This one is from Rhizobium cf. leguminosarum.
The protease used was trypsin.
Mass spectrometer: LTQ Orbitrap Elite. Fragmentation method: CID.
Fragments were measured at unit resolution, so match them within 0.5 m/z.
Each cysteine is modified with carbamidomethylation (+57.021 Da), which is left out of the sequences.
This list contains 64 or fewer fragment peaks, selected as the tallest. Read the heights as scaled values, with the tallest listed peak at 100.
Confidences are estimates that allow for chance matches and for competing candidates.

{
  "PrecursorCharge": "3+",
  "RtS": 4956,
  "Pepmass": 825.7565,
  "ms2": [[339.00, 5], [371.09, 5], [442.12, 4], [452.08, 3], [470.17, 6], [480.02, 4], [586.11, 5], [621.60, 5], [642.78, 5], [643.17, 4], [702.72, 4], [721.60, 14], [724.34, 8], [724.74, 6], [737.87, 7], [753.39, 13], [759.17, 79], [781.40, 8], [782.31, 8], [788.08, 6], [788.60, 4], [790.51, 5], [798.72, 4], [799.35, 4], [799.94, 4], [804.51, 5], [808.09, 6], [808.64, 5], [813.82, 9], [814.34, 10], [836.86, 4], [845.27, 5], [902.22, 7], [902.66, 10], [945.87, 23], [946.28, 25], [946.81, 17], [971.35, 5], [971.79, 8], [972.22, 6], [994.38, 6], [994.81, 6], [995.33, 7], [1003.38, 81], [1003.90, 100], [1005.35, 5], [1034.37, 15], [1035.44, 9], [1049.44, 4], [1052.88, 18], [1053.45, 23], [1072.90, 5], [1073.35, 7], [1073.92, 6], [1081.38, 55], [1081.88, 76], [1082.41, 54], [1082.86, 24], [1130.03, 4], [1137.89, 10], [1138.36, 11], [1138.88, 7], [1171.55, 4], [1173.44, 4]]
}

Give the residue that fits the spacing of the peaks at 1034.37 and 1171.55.
The residue matching the gap of 137.18 is histidine (H), residue mass 137.06.

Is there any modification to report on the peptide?
Yes, modified as follows: oxidation on M21.

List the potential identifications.
  LSIGVDSNQNYLHPGSVLTSM(+15.99)VK: high, 98%

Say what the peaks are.
y18^2 1003.90, y21^3 759.17, y20^2 1081.88, y17^2 946.28, y19^2 1053.45, y10 1034.37, b13^2 or y20^3 721.60, y21^2 1138.36, y16^2 902.66, y10 iso1 1035.44, y14^2 781.40, y13^2 724.34, b5 470.17, b4 371.09, y11 1171.55

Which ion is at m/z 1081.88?
m/z 1081.88 is assigned as y20^2, that is, the last 20 residues (GVDSNQNYLHPGSVLTSMVK), charge 2+.